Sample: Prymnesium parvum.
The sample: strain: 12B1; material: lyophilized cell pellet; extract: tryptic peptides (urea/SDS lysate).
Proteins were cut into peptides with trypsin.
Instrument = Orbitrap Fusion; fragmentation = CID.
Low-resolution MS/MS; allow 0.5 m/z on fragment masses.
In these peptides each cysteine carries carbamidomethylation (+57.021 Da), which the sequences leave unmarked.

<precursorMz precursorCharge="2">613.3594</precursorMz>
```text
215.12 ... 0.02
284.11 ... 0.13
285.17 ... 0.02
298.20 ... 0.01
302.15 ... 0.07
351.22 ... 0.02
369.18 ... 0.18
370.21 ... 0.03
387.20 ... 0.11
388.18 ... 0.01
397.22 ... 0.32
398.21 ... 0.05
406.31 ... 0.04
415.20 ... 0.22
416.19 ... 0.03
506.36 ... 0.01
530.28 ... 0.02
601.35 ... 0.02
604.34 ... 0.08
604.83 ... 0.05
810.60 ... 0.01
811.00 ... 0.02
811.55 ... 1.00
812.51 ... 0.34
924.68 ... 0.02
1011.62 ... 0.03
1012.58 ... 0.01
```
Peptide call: VDSIPIANGVIK
ID confidence: high
Next best: none found
Calculated monoisotopic mass: 1224.7078 Da
Bonds covered: 5 of 11
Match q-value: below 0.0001
Neutral mass: 1224.704 Da
Order not fixed by the main ion series: V1-D2, P5-I6, N8-K12
Labelled peaks: y5 530.28, y6 601.35, y8 811.55, y8++ 406.31, y10 1011.62, b2 215.12, b3 302.15, b4 415.20, b3-H2O 284.11, b4-H2O 397.22, a4 387.20, p-H2O++ 604.34, b4-H2O 13C 398.21, y8 13C 812.51, y10 13C 1012.58